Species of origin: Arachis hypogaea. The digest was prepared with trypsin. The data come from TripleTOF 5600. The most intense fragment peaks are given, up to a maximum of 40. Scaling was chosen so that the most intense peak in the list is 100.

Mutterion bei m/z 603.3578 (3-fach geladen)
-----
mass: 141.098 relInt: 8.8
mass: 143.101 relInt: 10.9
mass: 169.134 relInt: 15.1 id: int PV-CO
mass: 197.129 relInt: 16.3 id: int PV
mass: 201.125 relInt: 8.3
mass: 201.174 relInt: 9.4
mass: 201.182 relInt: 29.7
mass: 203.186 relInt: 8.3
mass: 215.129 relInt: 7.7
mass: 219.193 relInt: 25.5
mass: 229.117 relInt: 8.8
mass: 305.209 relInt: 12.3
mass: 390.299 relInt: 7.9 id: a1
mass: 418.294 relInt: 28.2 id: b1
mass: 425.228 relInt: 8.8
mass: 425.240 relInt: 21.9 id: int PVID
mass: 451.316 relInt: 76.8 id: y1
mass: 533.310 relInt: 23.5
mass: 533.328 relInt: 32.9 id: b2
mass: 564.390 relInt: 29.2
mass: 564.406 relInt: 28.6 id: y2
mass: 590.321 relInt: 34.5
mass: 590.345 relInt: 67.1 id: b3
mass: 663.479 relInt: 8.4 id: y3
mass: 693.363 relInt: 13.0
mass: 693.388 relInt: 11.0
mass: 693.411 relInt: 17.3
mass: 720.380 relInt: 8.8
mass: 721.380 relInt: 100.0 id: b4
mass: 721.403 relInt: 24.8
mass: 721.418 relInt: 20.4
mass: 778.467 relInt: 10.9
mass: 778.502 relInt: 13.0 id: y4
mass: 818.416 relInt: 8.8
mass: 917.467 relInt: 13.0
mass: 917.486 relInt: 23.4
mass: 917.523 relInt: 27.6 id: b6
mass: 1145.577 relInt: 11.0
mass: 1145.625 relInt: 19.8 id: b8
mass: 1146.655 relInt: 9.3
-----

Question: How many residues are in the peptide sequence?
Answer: 11 residues.

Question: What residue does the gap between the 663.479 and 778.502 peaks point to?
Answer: Gap of 115.023 observed, consistent with residue mass 115.027 for aspartate (D).

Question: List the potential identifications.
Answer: [+304.2054]-IDGMPVIDVIK[+304.2054] (0.99)